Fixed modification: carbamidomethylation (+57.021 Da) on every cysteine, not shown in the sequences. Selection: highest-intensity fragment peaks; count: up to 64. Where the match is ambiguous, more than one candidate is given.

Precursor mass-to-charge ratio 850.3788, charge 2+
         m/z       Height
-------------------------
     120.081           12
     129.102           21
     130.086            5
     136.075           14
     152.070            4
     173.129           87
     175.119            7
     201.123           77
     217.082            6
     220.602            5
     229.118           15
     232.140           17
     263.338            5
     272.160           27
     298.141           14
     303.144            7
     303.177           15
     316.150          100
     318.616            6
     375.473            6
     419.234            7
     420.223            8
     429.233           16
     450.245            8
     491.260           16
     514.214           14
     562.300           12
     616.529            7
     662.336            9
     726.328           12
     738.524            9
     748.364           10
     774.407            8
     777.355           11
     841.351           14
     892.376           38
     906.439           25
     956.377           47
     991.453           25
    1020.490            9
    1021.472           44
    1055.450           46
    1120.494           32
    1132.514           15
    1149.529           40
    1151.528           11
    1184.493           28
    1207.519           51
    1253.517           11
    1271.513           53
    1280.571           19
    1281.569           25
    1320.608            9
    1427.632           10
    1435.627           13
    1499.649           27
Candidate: SIDLSEVDDEM(+15.99)FAGR
Reliability: 99%
Mods: oxidation on M11
Calculated monoisotopic mass: 1698.7407 Da
Mass error: +1.4 ppm
Intensity explained: 66%
Protein's organism: Anaerostipes caccae
Neutral mass: 1698.743 Da
Peak assignments:
m/z 175.119: y(1)
m/z 232.140: y(2)
m/z 303.177: y(3)
m/z 450.245: y(4)
m/z 726.328: y(6)
m/z 841.351: y(7)
m/z 956.377: y(8)
m/z 1055.450: y(9)
m/z 1184.493: y(10)
m/z 1271.513: y(11)
m/z 1499.649: y(13)
m/z 201.123: b(2)
m/z 316.150: b(3)
m/z 429.233: b(4)
m/z 777.355: y(7)-CH4SO
m/z 892.376: y(8)-CH4SO
m/z 991.453: y(9)-CH4SO
m/z 1120.494: y(10)-CH4SO
m/z 1207.519: y(11)-CH4SO
m/z 1253.517: y(11)-H2O
m/z 1320.608: y(12)-CH4SO
m/z 1435.627: y(13)-CH4SO
m/z 298.141: b(3)-H2O
m/z 173.129: a(2)
m/z 217.082: int(SE)
m/z 229.118: int(ID)
m/z 120.081: Imm-F

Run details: Species in the dataset: Anaerostipes caccae and Pseudoramibacter alactolyticus. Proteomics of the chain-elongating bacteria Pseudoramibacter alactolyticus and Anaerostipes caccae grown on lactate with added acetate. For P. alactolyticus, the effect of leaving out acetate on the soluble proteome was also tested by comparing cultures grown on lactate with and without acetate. The sample: material: cells; time: mid-exponential phase. The enzyme used for digestion was trypsin. Run on Q Exactive, fragmented with HCD.